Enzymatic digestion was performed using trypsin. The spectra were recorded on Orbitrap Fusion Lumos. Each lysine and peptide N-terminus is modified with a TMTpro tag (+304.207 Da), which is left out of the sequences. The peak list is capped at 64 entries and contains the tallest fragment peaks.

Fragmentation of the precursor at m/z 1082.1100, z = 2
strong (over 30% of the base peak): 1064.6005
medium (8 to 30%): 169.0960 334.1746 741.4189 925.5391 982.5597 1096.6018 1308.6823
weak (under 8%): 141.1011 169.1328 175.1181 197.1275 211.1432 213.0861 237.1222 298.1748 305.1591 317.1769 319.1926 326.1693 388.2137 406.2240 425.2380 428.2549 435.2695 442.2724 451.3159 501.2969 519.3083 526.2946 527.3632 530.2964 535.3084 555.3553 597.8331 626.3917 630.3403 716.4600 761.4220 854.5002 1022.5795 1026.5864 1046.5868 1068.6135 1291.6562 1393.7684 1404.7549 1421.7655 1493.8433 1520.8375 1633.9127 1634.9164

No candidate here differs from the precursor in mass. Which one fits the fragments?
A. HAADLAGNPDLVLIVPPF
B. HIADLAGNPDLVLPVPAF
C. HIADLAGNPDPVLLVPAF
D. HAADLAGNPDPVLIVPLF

The answer is B. A count of matched b and y ions gives 1 for A, 15 for B, 11 for C and 1 for D.

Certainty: 99%
Assigned peaks: 237.1222 -> y2, 334.1746 -> y3, 530.2964 -> y5, 442.2724 -> b1, 555.3553 -> b2, 626.3917 -> b3, 741.4189 -> b4, 854.5002 -> b5, 925.5391 -> b6, 982.5597 -> b7, 1096.6018 -> b8, 1308.6823 -> b10, 1421.7655 -> b11, 1520.8375 -> b12, 1633.9127 -> b13, 1291.6562 -> b10-NH3, 527.3632 -> a2, 1068.6135 -> a8, 1393.7684 -> a11, 326.1693 -> int. PDL, 425.2380 -> int. PDLV